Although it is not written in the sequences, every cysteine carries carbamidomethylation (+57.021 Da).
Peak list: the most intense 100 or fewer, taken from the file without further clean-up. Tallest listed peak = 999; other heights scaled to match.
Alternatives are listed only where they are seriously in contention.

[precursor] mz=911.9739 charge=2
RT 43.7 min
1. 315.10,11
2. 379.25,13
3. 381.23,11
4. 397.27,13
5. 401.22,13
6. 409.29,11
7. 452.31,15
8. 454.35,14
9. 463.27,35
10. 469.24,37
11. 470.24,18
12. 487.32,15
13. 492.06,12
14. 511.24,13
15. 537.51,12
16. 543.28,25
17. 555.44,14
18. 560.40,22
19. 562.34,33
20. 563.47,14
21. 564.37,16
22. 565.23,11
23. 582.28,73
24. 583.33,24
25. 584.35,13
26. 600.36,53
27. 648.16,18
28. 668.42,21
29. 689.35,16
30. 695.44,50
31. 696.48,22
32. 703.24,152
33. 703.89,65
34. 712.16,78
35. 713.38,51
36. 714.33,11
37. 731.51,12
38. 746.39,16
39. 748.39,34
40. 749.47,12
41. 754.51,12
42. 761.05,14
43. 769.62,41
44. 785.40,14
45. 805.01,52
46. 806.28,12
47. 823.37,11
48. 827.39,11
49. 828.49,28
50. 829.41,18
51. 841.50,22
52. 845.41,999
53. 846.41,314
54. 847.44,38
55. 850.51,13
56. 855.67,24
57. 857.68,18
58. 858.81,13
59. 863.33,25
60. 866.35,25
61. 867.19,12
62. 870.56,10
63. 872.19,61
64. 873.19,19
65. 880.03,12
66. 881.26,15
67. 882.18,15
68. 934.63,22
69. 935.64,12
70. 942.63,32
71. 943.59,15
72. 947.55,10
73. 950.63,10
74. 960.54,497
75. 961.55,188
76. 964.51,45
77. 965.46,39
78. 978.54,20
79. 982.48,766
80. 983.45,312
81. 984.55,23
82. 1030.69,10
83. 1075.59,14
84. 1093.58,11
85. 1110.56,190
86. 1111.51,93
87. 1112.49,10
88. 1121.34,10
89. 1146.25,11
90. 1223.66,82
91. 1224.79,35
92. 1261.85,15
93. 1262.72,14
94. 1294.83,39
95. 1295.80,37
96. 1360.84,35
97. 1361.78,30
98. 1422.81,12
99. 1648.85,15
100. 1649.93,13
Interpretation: ITADQALKHPWVCQR 99%
Precursor error: +1.3 ppm; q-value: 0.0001; Neutral mass: 1821.933 Da
Fragment assignments:
  463.27 y3+
  562.34 y4+
  748.39 y5+
  845.41 y6+
  982.48 y7+
  1110.56 y8+
  1223.66 y9+
  1294.83 y10+
  769.62 y12++
  805.01 y13++
  855.67 y14++
  600.36 b6+
  713.38 b7+
  841.50 b8+
  1360.84 b12+
  828.49 y6-NH3+
  964.51 y7-H2O+
  582.28 b6-H2O+
  695.44 b7-H2O+
  960.54 b9-H2O+
  563.47 y4+ isotope
  714.33 b7+ isotope
  749.47 y5+ isotope
  829.41 y6-NH3+ isotope
  846.41 y6+ isotope
  983.45 y7+ isotope
  1111.51 y8+ isotope
  1224.79 y9+ isotope
  1295.80 y10+ isotope
  1361.78 b12+ isotope

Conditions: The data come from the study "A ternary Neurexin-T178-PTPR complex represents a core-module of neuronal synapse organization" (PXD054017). Species listed for the study: Mus musculus and Rattus norvegicus. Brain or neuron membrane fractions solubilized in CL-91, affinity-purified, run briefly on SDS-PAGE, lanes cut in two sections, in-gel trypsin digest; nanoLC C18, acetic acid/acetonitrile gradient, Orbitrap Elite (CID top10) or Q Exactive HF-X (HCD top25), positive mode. Conditions of this sample: material: brain membrane fraction; genotype: NRX3 knockout; treatment: affinity purification with anti-NRX3; method: Orbitrap Elite, CID top10. The digest was prepared with trypsin. How were the ions fragmented? By CID. MS2 resolution: low (0.5 m/z tolerance).